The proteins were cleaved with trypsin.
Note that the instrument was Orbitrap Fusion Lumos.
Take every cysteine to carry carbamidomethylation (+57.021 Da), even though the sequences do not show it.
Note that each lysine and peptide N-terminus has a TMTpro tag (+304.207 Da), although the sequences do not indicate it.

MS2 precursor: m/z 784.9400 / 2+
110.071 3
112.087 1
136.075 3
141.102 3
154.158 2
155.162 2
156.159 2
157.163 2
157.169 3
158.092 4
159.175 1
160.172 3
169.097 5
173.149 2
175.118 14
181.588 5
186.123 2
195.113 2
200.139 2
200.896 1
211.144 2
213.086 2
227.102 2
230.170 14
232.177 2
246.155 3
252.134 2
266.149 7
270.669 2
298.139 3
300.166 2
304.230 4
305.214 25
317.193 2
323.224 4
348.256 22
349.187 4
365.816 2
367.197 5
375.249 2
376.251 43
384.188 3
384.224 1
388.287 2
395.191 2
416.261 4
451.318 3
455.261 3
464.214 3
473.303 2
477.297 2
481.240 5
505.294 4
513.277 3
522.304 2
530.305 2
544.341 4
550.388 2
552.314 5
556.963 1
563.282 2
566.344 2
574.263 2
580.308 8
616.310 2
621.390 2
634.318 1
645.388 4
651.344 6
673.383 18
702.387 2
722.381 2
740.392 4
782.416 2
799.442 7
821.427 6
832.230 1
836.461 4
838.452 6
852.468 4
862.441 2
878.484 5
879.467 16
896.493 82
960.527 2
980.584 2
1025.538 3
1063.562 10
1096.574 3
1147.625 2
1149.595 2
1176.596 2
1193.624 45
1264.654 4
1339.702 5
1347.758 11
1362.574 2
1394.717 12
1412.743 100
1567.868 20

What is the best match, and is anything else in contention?
APAEPPATNVAAR
Confidence: 99%

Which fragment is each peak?
ion	m/z
y(9)	896.493
y(12)	1193.624
b(1)	376.251
cleaved tag	305.214
a(1)	348.256
b(4)	673.383
y(9)-NH3	879.467
y(1)	175.118
int. PPATNV	580.308
y(8)	799.442
int. PPA	266.149
int. PPAT	367.197
int. PA	169.097
y(9)-H2O	878.484
int. PPATN	481.240
b(3)	544.341
y(1)-NH3	158.092
y(4)	416.261
a(4)	645.388
int. PA-CO	141.102
int. PAE	298.139
y(10)	1025.538
y(11)	1096.574
int. PATN	384.188
y(2)	246.155
y(10)(2+)	513.277
y(7)	702.387
y(3)	317.193
y(12)-NH3	1176.596
int. PAEP	395.191
y(5)	530.305
int. EP	227.102
int. PP	195.113
y(8)-NH3	782.416
y(3)-NH3	300.166
b(2)	473.303
int. PAEPPA	563.282
immonium R-NH3	112.087

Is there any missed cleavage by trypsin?
None were missed.

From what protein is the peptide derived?
Zinc finger protein 592 (Znf592, Q8BHZ4), residues 942 to 954; the same sequence is also encoded elsewhere (other genes: 1).

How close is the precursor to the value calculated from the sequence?
Using the theoretical m/z of 784.9394, one obtains an error of +0.7 ppm.